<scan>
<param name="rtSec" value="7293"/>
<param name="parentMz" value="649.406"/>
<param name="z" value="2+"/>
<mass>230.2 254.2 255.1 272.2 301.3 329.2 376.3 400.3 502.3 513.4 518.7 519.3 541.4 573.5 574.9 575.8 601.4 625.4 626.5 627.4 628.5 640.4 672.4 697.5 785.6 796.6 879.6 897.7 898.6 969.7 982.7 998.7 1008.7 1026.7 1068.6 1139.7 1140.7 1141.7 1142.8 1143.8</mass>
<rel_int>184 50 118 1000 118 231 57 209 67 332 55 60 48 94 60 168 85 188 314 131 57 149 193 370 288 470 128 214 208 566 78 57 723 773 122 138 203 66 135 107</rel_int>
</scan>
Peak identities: 272.2 = y2+; 502.3 = y4+; 601.4 = y5+; 672.4 = y6+; 785.6 = y7+; 898.6 = y8+; 969.7 = y9+; 329.2 = b1+; 400.3 = b2+; 513.4 = b3+; 626.5 = b4+; 697.5 = b5+; 796.6 = b6+; 897.7 = b7+; 1026.7 = b8+; 254.2 = y2-H2O+; 255.1 = y2-NH3+; 879.6 = b7-H2O+; 1008.7 = b8-H2O+; 301.3 = a1+; 998.7 = a8+; 640.4 = precursor-H2O++; 627.4 = b4+ isotope
Sequences that fit:
  (+229.16)-VALLAVTEPR (confidence 0.99)
Elemental formula: C56[13C]4H105N14[15N]O16
Theoretical neutral mass: 1296.7968 Da
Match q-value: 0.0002
Organism: Homo sapiens
Order not shown by the fragments: P9-R10

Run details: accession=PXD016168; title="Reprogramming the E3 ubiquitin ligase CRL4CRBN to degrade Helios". organism=Homo sapiens. Digested with trypsin. Instrument: Orbitrap Fusion Lumos (fragmentation by CID). MS2 resolution: low (0.5 m/z tolerance).